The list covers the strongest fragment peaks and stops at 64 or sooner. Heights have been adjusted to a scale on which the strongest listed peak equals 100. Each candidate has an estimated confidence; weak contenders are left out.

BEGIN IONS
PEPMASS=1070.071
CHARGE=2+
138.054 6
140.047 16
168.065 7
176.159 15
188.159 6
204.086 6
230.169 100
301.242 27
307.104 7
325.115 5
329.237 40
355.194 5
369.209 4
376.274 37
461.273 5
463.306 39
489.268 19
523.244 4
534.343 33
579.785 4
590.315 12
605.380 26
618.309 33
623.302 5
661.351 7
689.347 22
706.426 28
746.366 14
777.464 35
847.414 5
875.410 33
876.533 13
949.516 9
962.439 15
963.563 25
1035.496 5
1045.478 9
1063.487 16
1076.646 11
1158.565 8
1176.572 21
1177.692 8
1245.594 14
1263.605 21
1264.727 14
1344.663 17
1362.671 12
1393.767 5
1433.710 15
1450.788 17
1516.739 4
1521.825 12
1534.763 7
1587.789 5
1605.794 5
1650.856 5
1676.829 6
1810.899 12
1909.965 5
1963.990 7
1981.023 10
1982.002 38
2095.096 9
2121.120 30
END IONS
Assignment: (+229.16)-VC(+57.02)EAGESTLSVATAASK(+229.16) (high)
Chemical formula: C84[13C]8H157N21[15N]2O32S; Calculated monoisotopic mass: 2138.1295 Da; Explained intensity: 80%; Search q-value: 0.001; Neutral mass: 2138.127 Da; Order not fixed by the main ion series: none
What each peak is: y1 376.27, y2 463.31, y3 534.34, y4 605.38, y5 706.43, y6 777.46, y7 876.53, y8 963.56, y9 1076.65, y10 1177.69, y11 1264.73, y12 1393.77, y13 1450.79, y14 1521.83, y15 1650.86, y16 1810.90, b1 329.24, b2 489.27, b3 618.31, b4 689.35, b5 746.37, b6 875.41, b7 962.44, b8 1063.49, b9 1176.57, b10 1263.61, b11 1362.67, b12 1433.71, b13 1534.76, b14 1605.79, b15 1676.83, b8-H2O 1045.48, b9-H2O 1158.57, b10-H2O 1245.59, b11-H2O 1344.66, b13-H2O 1516.74, b14-H2O 1587.79, a1 301.24, a2 461.27, a3 590.32, a4 661.35, a6 847.41, a8 1035.50, whole tag 230.17

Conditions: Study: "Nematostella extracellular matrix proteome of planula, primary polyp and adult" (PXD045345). The sample was obtained from Nematostella vectensis. The protease used was trypsin. The instrument was Q Exactive.